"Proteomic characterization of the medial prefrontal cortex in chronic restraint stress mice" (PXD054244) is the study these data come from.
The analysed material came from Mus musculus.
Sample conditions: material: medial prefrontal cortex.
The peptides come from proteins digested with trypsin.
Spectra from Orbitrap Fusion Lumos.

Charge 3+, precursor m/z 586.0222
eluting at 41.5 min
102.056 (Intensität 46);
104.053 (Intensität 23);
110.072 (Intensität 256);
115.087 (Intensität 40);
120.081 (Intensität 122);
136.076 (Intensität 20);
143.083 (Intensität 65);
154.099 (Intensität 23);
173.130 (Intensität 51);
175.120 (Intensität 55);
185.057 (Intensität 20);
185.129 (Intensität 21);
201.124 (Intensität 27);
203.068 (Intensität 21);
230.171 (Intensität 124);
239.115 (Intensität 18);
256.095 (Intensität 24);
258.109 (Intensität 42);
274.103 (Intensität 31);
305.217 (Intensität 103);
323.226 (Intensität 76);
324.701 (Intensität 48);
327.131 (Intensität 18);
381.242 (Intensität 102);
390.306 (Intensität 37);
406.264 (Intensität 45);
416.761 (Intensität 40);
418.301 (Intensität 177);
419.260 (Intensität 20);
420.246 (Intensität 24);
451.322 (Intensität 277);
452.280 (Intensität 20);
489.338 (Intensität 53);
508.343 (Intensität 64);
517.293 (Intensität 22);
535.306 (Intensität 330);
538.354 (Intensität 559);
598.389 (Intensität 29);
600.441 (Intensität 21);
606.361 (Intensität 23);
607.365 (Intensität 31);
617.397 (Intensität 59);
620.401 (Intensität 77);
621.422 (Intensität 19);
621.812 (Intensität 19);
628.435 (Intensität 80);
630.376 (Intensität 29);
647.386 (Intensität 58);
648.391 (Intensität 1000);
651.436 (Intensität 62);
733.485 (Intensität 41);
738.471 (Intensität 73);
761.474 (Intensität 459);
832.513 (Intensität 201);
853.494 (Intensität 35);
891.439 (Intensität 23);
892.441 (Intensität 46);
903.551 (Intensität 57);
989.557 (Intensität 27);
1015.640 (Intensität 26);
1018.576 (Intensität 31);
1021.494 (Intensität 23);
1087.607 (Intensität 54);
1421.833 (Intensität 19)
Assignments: 648.391 is b3; 538.354 is y2; 761.474 is b4; 535.306 is b2; 451.322 is y1; 832.513 is b5; 305.217 is cleaved tag; 620.401 is a3; 738.471 is y4; 143.083 is int AA; 651.436 is y3; 903.551 is b6; 1087.607 is b8-H2O; 173.130 is int SL-CO; 102.056 is immonium E; 406.264 is b1; 258.109 is int AAD; 733.485 is a4; 115.087 is int AA-CO; 853.494 is y5; 1018.576 is b7; 274.103 is int ADS; 630.376 is b3-H2O; 201.124 is int SL; 256.095 is int ADS-H2O; 517.293 is b2-H2O; 185.129 is int LA; 203.068 is int DS; 185.057 is int DS-H2O
Leading candidate: [TMTpro]-TELLAADSLSK[TMTpro]
Certainty: highly likely
Competing matches: none close
Chemical formula: C65[13C]14H136N14[15N]4O25 | Precursor mass error: +9.8 ppm | Intensity explained: 68% | From protein: Diacylglycerol lipase-alpha (Dagla, Q6WQJ1) | Position in protein: 840-850 | Protein's organism: Mus musculus